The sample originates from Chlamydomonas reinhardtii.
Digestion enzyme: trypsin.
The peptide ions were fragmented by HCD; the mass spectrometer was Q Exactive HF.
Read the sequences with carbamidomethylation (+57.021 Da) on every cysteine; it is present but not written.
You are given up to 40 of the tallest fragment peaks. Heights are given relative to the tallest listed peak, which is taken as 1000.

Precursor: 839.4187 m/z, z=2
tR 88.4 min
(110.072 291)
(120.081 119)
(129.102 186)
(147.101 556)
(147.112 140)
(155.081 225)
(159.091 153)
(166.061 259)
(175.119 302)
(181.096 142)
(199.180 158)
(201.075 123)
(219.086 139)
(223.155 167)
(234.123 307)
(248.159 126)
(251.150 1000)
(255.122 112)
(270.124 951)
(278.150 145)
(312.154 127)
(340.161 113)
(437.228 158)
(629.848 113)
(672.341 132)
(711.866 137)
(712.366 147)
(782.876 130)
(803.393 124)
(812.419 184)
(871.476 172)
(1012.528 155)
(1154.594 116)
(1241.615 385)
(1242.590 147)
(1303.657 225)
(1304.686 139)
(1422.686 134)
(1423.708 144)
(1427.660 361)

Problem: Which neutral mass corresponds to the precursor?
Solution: Applying (m/z − 1.00728) × 2 yields 1676.823 Da.

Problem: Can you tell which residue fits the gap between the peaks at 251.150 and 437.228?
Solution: For a gap of 186.078, the match is tryptophan (W), with residue mass 186.079.

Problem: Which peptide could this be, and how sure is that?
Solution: LHWSDNLGHLAVCR
Match probability: 99%
Other possibilities: n/a

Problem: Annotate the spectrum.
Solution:
m/z 110.072: imm. H
m/z 159.091: imm. W
m/z 175.119: y1
m/z 223.155: a2
m/z 251.150: b2
m/z 437.228: b3
m/z 672.341: b12^2+
m/z 782.876: y13^2+
m/z 812.419: y7
m/z 1154.594: y10
m/z 1241.615: y11
m/z 1427.660: y12

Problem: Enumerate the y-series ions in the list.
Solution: y1, y7, y10, y11, y12 and y13.

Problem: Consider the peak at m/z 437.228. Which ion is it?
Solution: m/z 437.228 represents b3, namely the first 3 residues (LHW), charge 1+.